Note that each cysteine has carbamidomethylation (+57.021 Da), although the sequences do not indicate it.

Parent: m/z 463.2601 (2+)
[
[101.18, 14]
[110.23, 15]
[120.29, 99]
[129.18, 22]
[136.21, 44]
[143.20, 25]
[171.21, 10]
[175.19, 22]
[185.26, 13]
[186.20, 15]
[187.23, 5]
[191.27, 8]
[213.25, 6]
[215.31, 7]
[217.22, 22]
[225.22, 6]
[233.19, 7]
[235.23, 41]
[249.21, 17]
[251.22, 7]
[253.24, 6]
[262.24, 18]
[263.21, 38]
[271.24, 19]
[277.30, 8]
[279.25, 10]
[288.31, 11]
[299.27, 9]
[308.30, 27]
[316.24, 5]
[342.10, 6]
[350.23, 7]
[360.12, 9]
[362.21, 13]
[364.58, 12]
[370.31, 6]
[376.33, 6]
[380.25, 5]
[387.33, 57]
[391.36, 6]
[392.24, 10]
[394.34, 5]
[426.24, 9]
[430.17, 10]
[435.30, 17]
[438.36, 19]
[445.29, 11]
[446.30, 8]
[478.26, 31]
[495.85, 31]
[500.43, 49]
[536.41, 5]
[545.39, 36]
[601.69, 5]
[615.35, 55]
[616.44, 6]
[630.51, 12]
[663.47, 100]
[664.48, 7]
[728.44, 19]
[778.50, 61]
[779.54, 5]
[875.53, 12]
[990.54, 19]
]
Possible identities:
  FDYIVLR: near certain
Modifications: none; Formula: C45H68N10O11; Calculated mass: 924.5069 Da; Error: -1.4 ppm; Explained intensity: 38%; Backbone bonds with an ion: 6 of 6; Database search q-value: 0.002; Observed mass: 924.506 Da; Order not shown by the fragments: none
Explained peaks:
Imm-Y	136.21
y1	175.19
a2	235.23
b2	263.21
y2-17	271.24
y2	288.31
y3-17	370.31
y3	387.33
b3	426.24
y4	500.43
y5	663.47
y5 isotope	664.48
y6	778.50
y6 isotope	779.54

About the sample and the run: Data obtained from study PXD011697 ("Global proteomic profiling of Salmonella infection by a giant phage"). Sample conditions: organism: Salmonella enterica serovar Typhimurium; material: cells; medium: M9CA medium with glucose. Enzyme used for proteolysis: trypsin. Acquisition instrument: Orbitrap Fusion Lumos. Expect fragment mass errors of up to 0.5 m/z.